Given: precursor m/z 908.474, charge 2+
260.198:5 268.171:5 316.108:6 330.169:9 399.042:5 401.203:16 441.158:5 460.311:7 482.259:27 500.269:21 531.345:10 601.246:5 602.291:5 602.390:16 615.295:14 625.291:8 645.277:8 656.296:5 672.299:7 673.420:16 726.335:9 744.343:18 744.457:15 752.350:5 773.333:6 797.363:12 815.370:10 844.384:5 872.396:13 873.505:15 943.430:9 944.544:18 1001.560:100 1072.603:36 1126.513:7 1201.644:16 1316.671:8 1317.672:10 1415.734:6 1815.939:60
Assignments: 260.198 (y2 +IK), 460.311 (y4 +TV), 531.345 (y5 +A), 602.390 (y6 +A), 673.420 (y7 +A), 744.457 (y8 +A), 873.505 (y9 +E), 944.544 (y10 +A), 1001.560 (y11 +G), 1072.603 (y12 +A), 1201.644 (y13 +E), 1316.671 (y14 +D), 1415.734 (y15 +V), 401.203 (b4), 500.269 (b5 +V), 615.295 (b6 +D), 744.343 (b7 +E), 815.370 (b8 +A), 872.396 (b9 +G), 943.430 (b10 +A), 268.171 (b3-H2O), 482.259 (b5-H2O), 726.335 (b7-H2O), 797.363 (b8-H2O), 1815.939 (precursor), 1317.672 (y14 isotope)
Plausible peptides:
- ATLDVDEAGAEAAAATVIK, probability 0.99
Neutral mass: 1814.933 Da

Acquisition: Enzyme: trypsin. Instrument used: timsTOF Pro.